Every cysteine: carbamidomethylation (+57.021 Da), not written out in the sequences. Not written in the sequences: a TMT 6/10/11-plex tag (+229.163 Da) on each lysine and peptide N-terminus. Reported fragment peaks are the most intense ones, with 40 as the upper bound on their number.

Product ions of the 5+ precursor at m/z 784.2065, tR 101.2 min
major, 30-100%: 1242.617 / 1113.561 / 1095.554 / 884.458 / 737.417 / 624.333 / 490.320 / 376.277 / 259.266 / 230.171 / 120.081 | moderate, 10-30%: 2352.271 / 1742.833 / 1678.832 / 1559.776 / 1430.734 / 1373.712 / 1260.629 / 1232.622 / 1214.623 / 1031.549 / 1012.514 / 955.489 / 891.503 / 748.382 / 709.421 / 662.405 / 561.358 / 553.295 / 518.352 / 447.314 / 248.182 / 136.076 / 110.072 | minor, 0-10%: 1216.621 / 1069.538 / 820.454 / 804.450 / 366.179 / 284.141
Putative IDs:
1. EGHAIM(+15.99)AGTFLGEFAESTPWVHLDIAGTATANK [0.99]
PTMs: oxidation on M6; Elemental formula: C170[13C]8H272N42[15N]2O53S; Error: +2.3 ppm; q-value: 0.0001; From protein: Probable cytosol aminopeptidase (pepA, O32106); Species: Bacillus subtilis; Measured neutral mass: 3915.996 Da; Order taken from the database: E1-H3, F14-A29
Peak annotations: 110.07 immonium H, 120.08 immonium F, 230.17 tag ion, 284.14 internal PW, 366.18 internal HLD, 376.28 y1, 490.32 y2, 553.30 b3, 561.36 y3, 624.33 b4, 662.41 y4, 709.42 a5, 737.42 b5, 748.38 internal PWVHLD, 820.45 b6-CH4SO, 884.46 b6, 955.49 b7, 1012.51 b8, 1095.55 b9-H2O, 1113.56 b9, 1242.62 b10-H2O, 1260.63 b10, 1373.71 b11, 1430.73 b12, 1559.78 b13, 1678.83 b30 2+

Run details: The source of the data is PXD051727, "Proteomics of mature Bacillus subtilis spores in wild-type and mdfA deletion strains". The sample was taken from Bacillus subtilis PY79. Conditions of this sample: strain: PY79; material: mature spores; extract: high pH reversed-phase peptide fraction; fraction: 5. Proteins were subjected to digestion with trypsin. Acquisition instrument: Orbitrap Fusion.